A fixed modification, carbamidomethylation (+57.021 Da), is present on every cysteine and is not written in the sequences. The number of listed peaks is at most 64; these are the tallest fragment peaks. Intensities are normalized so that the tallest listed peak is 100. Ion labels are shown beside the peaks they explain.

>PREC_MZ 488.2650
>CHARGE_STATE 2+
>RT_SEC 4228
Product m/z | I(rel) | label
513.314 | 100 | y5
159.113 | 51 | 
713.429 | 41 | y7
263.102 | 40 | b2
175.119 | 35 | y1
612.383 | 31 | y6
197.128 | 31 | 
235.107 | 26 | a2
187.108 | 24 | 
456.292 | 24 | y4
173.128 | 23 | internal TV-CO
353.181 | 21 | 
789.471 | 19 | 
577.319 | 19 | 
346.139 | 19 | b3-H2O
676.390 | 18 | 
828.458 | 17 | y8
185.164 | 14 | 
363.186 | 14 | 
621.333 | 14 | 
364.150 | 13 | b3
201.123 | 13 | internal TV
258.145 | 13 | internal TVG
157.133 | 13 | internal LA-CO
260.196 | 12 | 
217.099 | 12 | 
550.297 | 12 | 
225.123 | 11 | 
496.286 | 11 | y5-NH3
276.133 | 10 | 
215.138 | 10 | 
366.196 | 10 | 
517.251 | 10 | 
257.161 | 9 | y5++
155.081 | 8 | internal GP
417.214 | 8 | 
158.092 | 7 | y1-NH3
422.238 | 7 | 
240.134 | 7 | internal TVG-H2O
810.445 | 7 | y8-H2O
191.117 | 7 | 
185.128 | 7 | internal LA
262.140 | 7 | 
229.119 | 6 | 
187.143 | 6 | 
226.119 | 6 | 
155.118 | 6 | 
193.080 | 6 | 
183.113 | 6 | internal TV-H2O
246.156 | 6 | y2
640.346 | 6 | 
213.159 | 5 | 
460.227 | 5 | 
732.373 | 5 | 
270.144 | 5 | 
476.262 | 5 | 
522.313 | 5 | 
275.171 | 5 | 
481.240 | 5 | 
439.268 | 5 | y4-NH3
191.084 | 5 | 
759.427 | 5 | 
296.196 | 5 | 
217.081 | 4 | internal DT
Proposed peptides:
1. FDTVGPLAR - near certain, 99%
Elemental formula: C44H70N12O13
Monoisotopic mass: 974.5185 Da
Explained intensity: 53%
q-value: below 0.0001
Protein match: Amidase family protein (SPO3418, Q5LMZ4)
Location: 211-219
Taxon: Ruegeria pomeroyi
Precursor neutral mass: 974.515 Da

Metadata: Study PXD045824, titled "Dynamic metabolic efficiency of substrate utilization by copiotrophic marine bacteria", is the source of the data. Species listed for the study: Alteromonas macleodii and Ruegeria pomeroyi DSS-3. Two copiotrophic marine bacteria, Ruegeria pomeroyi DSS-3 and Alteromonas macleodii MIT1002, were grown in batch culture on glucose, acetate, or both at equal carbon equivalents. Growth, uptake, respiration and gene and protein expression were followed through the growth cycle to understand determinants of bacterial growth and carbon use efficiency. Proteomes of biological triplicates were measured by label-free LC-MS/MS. The peptides come from proteins digested with trypsin. The experiment used Orbitrap Fusion as its mass spectrometer.